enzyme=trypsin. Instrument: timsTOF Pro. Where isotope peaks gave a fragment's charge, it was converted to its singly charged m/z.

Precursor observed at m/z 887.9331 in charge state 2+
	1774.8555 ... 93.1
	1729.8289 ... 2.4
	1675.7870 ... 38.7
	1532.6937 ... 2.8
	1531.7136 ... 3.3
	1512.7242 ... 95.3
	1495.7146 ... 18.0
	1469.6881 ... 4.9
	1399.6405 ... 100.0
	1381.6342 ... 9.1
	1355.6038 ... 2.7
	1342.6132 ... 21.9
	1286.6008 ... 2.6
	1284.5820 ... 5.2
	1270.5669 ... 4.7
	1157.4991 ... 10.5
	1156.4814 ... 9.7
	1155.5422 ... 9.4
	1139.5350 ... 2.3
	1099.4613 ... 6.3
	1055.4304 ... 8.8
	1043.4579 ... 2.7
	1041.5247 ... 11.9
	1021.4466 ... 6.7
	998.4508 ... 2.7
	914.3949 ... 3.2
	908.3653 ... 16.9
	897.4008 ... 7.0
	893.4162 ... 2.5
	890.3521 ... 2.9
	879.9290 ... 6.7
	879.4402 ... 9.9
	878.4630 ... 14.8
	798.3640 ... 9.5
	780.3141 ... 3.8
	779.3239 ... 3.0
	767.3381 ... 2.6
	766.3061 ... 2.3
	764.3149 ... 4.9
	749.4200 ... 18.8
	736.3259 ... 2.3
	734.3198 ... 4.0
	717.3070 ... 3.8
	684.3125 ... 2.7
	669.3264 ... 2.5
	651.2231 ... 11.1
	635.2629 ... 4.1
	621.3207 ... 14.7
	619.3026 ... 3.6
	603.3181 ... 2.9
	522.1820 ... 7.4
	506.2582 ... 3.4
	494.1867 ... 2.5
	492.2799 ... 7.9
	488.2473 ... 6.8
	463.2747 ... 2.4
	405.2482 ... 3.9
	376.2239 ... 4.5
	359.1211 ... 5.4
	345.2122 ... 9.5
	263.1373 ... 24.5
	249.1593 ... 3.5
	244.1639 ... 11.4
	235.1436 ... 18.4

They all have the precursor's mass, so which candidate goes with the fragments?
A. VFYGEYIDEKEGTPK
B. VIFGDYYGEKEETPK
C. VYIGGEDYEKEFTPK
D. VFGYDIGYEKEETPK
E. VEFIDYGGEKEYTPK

C, VYIGGEDYEKEFTPK. Matching b and y ions: 4 for A, 4 for B, 16 for C, 4 for D and 5 for E.

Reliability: very strong
Peak annotations: 235.1436 = a2, 244.1639 = y2, 263.1373 = b2, 345.2122 = y3, 359.1211 = int. GGED, 376.2239 = b3, 492.2799 = y4, 506.2582 = int. KEFT, 603.3181 = y5-H2O, 619.3026 = b6, 621.3207 = y5, 749.4200 = y6, 878.4630 = y7, 897.4008 = b8, 1041.5247 = y8, 1139.5350 = y9-NH3, 1342.6132 = y11, 1381.6342 = y12-H2O, 1399.6405 = y12, 1495.7146 = y13-NH3, 1512.7242 = y13, 1531.7136 = b13, 1675.7870 = y14, 1774.8555 = parent